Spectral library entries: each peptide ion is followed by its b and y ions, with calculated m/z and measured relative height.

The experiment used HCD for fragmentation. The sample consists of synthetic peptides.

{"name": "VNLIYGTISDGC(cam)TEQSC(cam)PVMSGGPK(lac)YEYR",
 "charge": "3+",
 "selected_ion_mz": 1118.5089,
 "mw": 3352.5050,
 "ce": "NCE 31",
 "peaks": [[175.119, 295, "y1"], [214.119, 591, "b2"], [327.203, 999, "b3"], [338.182, 290, "y2"], [415.706, 27, "y5^2"], [440.287, 349, "b4"], [464.232, 188, "y6^2"], [467.225, 279, "y3"], [492.743, 112, "y7^2"], [603.350, 87, "b5"], [630.288, 354, "y4"], [630.290, 354, "y10^2"], [660.372, 15, "b6"], [728.350, 361, "y12^2"], [874.503, 24, "b8"], [927.457, 313, "y6"], [961.535, 32, "b9"], [984.479, 300, "y7"], [1030.956, 193, "y17^2"], [1041.500, 558, "y8"], [1076.562, 17, "b10"], [1128.532, 647, "y9"], [1133.584, 11, "b11"], [1259.573, 561, "y10"], [1293.614, 58, "b12"], [1347.578, 5, "y23^2"], [1358.641, 30, "y11"], [1455.694, 561, "y12"], [1457.620, 22, "y25^2"], [1508.672, 5, "b27^2"], [1615.724, 12, "y13"], [1627.726, 5, "y28^2"]]}

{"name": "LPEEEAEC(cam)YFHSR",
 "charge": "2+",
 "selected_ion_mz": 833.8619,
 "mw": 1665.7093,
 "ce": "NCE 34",
 "peaks": [[175.119, 477, "y1"], [211.144, 345, "b2"], [262.151, 409, "y2"], [340.187, 219, "b3"], [399.210, 401, "y3"], [469.229, 91, "b4"], [546.278, 386, "y4"], [664.272, 103, "y10^2"], [709.342, 329, "y5"], [728.794, 93, "y11^2"], [777.320, 779, "y12^2"], [869.372, 906, "y6"], [998.415, 785, "y7"], [1069.452, 999, "y8"], [1198.495, 908, "y9"], [1327.537, 947, "y10"], [1456.580, 739, "y11"], [1553.633, 90, "y12"]]}

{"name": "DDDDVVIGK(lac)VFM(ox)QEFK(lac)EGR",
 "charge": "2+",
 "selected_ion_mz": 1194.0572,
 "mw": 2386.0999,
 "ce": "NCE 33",
 "peaks": [[175.119, 188, "y1"], [231.061, 267, "b2"], [232.140, 346, "y2"], [346.088, 362, "b3"], [361.183, 263, "y3"], [461.115, 999, "b4"], [560.183, 879, "b5"], [561.299, 260, "y4"], [659.252, 323, "b6"], [708.367, 318, "y5"], [829.357, 60, "b8"], [837.410, 108, "y6"], [965.469, 200, "y7"], [1029.474, 49, "b9"], [1112.504, 145, "y8"], [1259.573, 359, "y9"], [1358.641, 232, "y10"], [1615.778, 488, "y12"], [1728.863, 164, "y13"], [1827.931, 97, "y14"]]}

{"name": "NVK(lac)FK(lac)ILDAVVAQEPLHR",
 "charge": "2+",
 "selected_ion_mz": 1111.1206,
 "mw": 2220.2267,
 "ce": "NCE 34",
 "peaks": [[175.119, 651, "y1"], [214.119, 146, "b2"], [312.178, 63, "y2"], [414.235, 999, "b3"], [522.315, 628, "y4"], [561.303, 218, "b4"], [587.329, 54, "b9^2"], [651.357, 95, "y5"], [761.419, 196, "b5"], [779.416, 153, "y6"], [850.453, 338, "y7"], [850.467, 338, "b14^2"], [874.503, 89, "b6"], [949.521, 465, "y8"], [1048.590, 299, "y9"], [1119.627, 619, "y10"], [1173.651, 65, "b9"], [1234.654, 662, "y11"], [1347.738, 801, "y12"], [1460.822, 530, "y13"], [1660.938, 343, "y14"], [1808.006, 168, "y15"]]}

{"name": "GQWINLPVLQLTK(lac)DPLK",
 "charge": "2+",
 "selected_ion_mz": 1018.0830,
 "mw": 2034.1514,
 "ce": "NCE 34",
 "peaks": [[147.113, 147, "y1"], [186.087, 511, "b2"], [260.197, 79, "y2"], [357.250, 439, "y3"], [372.167, 359, "b3"], [472.277, 137, "y4"], [485.251, 40, "b4"], [599.294, 94, "b5"], [672.393, 51, "y5"], [712.378, 133, "b6"], [773.440, 249, "y6"], [886.524, 157, "y7"], [1014.583, 84, "y8"], [1127.667, 155, "y9"], [1323.788, 999, "y11"], [1436.872, 85, "y12"], [1550.915, 218, "y13"], [1663.999, 70, "y14"]]}

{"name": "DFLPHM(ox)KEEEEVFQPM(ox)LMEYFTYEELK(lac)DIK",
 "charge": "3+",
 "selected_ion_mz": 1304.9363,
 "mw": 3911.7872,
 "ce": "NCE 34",
 "peaks": [[147.113, 122, "y1"], [260.197, 124, "y2"], [575.340, 999, "y4"], [701.303, 275, "b11^2"], [817.467, 755, "y6"], [890.921, 96, "y13^2"], [1210.620, 552, "y9"], [1357.689, 505, "y10"]]}